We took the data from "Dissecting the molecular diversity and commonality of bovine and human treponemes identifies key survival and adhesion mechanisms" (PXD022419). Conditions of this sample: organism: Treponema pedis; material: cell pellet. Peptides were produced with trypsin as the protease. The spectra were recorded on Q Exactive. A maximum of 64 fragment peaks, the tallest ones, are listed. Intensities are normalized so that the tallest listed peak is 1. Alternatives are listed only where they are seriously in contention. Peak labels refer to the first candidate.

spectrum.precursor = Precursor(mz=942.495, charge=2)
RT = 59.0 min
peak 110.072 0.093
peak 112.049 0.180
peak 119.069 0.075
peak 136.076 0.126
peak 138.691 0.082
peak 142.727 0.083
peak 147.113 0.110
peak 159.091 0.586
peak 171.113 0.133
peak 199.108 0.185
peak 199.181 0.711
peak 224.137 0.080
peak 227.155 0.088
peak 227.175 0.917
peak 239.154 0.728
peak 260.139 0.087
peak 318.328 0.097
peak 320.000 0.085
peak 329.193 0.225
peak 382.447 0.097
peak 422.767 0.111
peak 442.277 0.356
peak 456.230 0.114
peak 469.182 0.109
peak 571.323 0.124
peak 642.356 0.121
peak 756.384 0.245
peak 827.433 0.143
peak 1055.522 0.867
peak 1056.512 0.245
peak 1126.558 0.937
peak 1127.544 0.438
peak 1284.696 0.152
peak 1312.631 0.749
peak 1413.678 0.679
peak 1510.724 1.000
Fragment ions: 329.19 -> y3, 442.28 -> y4, 571.32 -> y5, 642.36 -> y6, 827.43 -> y8, 1055.52 -> y10, 1126.56 -> y11, 1312.63 -> y12, 1413.68 -> y13, 1510.72 -> y14, 227.18 -> b2, 199.18 -> a2, 171.11 -> internal-PT-28, 199.11 -> internal-PT, 159.09 -> imm. W
Best match: ILFPTWANNANAEIRPG (very high, 99%)
Modifications: none
Molecular formula: C86H130N24O24
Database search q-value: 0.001
Source protein: Flagellar filament outer layer protein (flaA, S6A3W7)
Location: 120-136
Neutral mass: 1882.975 Da
Termini: one end was not made by the enzyme